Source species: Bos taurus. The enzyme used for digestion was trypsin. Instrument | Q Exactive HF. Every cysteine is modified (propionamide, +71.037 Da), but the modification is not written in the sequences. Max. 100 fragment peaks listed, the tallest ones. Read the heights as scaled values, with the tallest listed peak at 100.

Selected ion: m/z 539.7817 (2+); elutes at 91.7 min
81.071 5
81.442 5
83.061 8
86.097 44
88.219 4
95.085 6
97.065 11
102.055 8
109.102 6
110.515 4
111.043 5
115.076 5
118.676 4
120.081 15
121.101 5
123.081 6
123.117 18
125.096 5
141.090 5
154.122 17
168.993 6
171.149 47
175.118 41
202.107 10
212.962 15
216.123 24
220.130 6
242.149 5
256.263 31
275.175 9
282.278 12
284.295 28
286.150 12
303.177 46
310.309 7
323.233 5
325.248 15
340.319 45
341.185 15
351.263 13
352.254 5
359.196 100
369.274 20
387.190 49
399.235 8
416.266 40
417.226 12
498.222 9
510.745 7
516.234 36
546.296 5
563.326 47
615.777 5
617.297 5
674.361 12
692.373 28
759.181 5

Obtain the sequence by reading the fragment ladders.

Converting the precursor at m/z 539.7817 (2+) to neutral mass gives 1077.549 Da.

y series (read from the C-terminus; start 19.018, water plus a proton):
y1 175.118: +156.100 = R
y2 303.177: +128.059 = Q
y3 416.266: +113.089 = L/I
y4 563.326: +147.060 = F
y5 692.373: +129.047 = E
From the last y ion to the intact peptide (MH+): 386.18 = a gap, not read here

Here is the b series, read from the N-terminus and starting from a proton (1.007):
b2 286.150: +285.143 = a gap (could be E + R, or V + W, in either order)
b4 516.234: +230.084 = a gap (could be E + T, in either order)

b 286.150 plus y 692.373 differs from the neutral mass plus two protons by 101.04 = T

From these steps alone: (285.143 Da)TEFLQR. Any L could be I.

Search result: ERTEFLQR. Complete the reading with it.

The gap of 285.143 is ER, calculated 285.144.
The peptide's calculated mass is 1077.557 Da.

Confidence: 90%
Fragment assignments: y4+ = 563.326 | y2+ = 303.177 | Imm-L/I = 86.097 | y1+ = 175.118 | y3+ = 416.266 | b4+ = 516.234 | y5+ = 692.373 | Imm-F = 120.081 | b2+ = 286.150 | y5-H2O+ = 674.361 | b4-H2O+ = 498.222 | y3-NH3+ = 399.235 | a1+ = 102.055 | y4-NH3+ = 546.296